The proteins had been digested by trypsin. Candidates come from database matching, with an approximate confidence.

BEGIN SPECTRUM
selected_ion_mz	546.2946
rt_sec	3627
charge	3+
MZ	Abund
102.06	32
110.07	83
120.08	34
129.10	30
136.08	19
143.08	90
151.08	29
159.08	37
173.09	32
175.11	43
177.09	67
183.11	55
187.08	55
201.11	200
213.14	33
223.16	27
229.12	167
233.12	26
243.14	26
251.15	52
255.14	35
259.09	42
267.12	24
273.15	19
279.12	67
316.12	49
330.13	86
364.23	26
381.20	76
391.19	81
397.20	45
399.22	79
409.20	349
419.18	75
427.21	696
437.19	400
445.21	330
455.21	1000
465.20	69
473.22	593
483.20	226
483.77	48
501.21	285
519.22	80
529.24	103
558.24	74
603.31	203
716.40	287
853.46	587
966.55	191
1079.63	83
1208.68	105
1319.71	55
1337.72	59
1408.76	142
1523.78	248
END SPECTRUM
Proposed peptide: IDAEELIHLINSNR
Chance of being right: 99%
Mods: none | Mass error: +2.4 ppm | Share of listed intensity explained: 38% | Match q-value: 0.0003 | Order taken from the database: I10-R14
Matched peaks:
102.06 → immonium E
110.07 → immonium H
229.12 → b2
330.13 → internal-AEE
364.23 → internal-LIH
473.22 → y4-NH3
483.77 → y8(2+)
558.24 → b5
603.31 → y5
716.40 → y6
853.46 → y7
966.55 → y8
1079.63 → y9
1208.68 → y10
1319.71 → y11-H2O
1337.72 → y11
1408.76 → y12
1523.78 → y13